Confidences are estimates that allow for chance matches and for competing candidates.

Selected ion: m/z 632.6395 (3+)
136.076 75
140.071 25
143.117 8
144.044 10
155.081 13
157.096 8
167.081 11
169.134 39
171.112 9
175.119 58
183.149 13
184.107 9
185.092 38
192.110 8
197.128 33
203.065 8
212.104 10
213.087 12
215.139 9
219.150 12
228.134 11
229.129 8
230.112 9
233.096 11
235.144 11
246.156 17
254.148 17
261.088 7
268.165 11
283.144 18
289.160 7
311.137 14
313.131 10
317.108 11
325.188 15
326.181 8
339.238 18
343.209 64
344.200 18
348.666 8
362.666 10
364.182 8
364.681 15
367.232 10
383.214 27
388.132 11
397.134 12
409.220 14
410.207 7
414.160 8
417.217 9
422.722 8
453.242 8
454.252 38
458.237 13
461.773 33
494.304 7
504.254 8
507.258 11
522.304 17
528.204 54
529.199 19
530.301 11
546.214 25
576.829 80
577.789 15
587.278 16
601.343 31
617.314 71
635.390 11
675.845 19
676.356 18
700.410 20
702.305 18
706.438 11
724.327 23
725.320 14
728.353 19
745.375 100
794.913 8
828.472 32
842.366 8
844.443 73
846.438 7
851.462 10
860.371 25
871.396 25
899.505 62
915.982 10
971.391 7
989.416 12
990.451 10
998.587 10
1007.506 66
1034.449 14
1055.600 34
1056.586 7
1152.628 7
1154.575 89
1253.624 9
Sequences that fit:
* QTSDNPVFYVQYAHAR	99%
Formula: C85H122N24O26 | Calculated mass: 1894.8962 Da | Mass error: +0.2 ppm | Bond coverage: 12 of 15
Peak identities:
m/z 745.375: y(6)
m/z 1154.575: y(9)
m/z 136.076: Imm-Y
m/z 844.443: y(7)
m/z 617.314: y(5)
m/z 1007.506: y(8)
m/z 175.119: y(1)
m/z 528.204: b(5)-H2O
m/z 169.134: PV-CO internal
m/z 454.252: y(4)
m/z 197.128: PV internal
m/z 383.214: y(3)
m/z 546.214: b(5)
m/z 871.396: b(8)-H2O
m/z 724.327: b(7)-H2O
m/z 728.353: y(6)-NH3
m/z 675.845: y(11)++
m/z 283.144: FY-CO internal
m/z 246.156: y(2)
m/z 577.789: y(9)++
m/z 364.681: y(6)-NH3++
m/z 311.137: FY internal
m/z 1034.449: b(9)-H2O
m/z 725.320: b(7)-NH3
m/z 458.237: NPVF internal
m/z 213.087: b(2)-NH3
m/z 317.108: SDN internal
m/z 228.134: VQ internal
m/z 507.258: PVFY internal
m/z 212.104: b(2)-H2O
m/z 1253.624: y(10)
m/z 230.112: b(2)
m/z 414.160: b(4)-H2O
m/z 229.129: y(2)-NH3
m/z 504.254: y(8)++
m/z 192.110: y(3)++
m/z 203.065: SD internal
m/z 422.722: y(7)++
m/z 410.207: VFY internal

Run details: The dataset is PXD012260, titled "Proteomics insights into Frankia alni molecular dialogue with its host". Derived from Frankia alni ACN14a. Sample details: strain: ACN14a. Digestion of the proteins employed trypsin. The data come from Q Exactive.